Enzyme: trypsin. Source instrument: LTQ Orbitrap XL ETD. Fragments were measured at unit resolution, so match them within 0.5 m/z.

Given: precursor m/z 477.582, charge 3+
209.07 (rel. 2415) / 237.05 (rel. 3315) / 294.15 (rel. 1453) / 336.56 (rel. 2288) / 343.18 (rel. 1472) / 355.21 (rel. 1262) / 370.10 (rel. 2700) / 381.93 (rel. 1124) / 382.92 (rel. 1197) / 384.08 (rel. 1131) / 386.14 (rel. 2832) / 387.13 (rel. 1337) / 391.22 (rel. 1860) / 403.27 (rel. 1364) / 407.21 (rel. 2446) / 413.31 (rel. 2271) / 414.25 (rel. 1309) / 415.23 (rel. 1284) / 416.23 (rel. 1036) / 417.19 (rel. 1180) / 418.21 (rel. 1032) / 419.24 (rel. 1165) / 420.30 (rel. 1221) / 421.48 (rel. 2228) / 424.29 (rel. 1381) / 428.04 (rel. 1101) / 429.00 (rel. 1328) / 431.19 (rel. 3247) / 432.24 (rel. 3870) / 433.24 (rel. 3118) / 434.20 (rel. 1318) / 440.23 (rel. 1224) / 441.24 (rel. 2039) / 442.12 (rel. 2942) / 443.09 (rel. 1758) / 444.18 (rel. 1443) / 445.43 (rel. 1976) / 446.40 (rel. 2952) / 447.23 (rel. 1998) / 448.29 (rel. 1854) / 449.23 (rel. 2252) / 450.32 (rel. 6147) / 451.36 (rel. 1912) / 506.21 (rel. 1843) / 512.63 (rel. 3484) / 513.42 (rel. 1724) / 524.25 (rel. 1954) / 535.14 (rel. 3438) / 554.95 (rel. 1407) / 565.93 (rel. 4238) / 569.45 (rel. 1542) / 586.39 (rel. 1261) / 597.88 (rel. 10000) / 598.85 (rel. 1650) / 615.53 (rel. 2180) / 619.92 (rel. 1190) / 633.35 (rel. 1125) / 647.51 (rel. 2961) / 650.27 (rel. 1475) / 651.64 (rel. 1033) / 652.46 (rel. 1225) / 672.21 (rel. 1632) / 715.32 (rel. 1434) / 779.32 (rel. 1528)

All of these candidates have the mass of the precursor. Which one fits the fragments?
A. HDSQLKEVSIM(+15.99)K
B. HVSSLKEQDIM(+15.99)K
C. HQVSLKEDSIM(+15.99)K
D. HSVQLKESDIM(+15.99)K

(B)
In terms of matched b and y ions, the counts are 7 for A, 12 for B, 7 for C and 7 for D.

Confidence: confident
Explained peaks: {"209.07": "a2", "237.05": "b2", "294.15": "y2", "391.22": "b7++", "407.21": "y3", "432.24": "y11+++", "506.21": "b5-H2O", "512.63": "b9++", "524.25": "b5", "569.45": "b10++", "597.88": "y10++", "647.51": "y11++", "650.27": "y5", "652.46": "b6", "779.32": "y6"}